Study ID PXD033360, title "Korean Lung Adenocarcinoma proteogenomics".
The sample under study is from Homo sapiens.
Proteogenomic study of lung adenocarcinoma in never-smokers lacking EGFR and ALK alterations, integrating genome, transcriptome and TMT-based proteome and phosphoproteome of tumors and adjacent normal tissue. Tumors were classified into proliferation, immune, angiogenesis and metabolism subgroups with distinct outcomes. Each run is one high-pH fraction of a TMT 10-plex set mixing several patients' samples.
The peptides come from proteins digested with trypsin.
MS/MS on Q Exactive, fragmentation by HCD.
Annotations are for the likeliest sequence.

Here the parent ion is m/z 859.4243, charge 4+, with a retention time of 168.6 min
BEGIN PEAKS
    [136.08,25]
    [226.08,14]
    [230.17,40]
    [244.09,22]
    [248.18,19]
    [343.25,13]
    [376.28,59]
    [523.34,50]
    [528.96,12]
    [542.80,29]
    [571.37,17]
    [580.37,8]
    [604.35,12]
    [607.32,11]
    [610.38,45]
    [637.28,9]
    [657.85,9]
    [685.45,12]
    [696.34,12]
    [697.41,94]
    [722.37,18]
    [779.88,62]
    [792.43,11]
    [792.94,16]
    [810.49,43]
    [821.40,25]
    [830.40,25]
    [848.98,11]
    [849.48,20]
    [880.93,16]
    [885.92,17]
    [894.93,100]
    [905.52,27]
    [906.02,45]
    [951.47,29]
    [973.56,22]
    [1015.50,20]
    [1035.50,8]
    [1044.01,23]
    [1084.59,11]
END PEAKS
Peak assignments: immonium Y (136.08); cleaved tag (230.17); int QD (244.09); b1 (343.25); y1 (376.28); y2 (523.34); b7++ (542.80); b3 (571.37); b8++ (607.32); y3 (610.38); b9++ (657.85); y4 (697.41); b10++ (722.37); b11++ (779.88); y5 (810.49); b12-H2O++ (821.40); b12++ (830.40); b13-H2O++ (885.92); b13++ (894.93); b14++ (951.47); y6 (973.56); b15++ (1015.50); b16-NH3++ (1035.50); b16++ (1044.01); b7 (1084.59)
Suggested sequence: (+229.16)-LLDRNQDETEDTELQGMNEYLSSFK(+229.16) isolated at M+1
Chance of being right: 90%
Next best: none close
Molecular formula: C141[13C]8H235N35[15N]2O53S
Monoisotopic mass: 3432.6761 Da
Backbone bonds with an ion: 18 of 24
Measured neutral mass: 3433.668 Da (M+1 peak)